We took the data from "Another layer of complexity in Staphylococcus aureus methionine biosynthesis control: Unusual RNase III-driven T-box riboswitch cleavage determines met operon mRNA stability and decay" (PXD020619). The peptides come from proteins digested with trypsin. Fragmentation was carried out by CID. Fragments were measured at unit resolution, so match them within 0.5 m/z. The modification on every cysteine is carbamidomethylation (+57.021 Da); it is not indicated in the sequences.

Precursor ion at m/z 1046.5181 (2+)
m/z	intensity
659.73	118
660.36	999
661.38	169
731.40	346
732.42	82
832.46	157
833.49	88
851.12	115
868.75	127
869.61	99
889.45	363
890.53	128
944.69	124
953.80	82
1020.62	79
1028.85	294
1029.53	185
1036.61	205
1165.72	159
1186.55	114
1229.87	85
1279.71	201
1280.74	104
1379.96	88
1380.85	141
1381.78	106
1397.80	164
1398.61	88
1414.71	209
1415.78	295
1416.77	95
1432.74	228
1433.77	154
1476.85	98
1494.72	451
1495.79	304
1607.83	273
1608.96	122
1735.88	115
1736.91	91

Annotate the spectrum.
y5 at 660.36; y6 at 731.40; y7 at 832.46; y8 at 889.45; y9 at 1036.61; y10 at 1165.72; y11 at 1279.71; y13 at 1494.72; y14 at 1607.83; y15 at 1735.88; y15^2 at 868.75; y17^2 at 953.80; b14 at 1432.74; y17-H2O^2 at 944.69; b11-NH3 at 1186.55; b14-H2O at 1414.71; b14-NH3 at 1415.78; y5+i at 661.38; y6+i at 732.42; y7+i at 833.49; y8+i at 890.53; y11+i at 1280.74; b14-NH3+i at 1416.77; b14+i at 1433.77; y13+i at 1495.79; y14+i at 1608.96; y15+i at 1736.91

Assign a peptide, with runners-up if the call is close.
#1 SVGIQINTNEFGTAPMYNK(+8), confident, 99%

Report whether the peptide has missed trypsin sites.
Count: 0.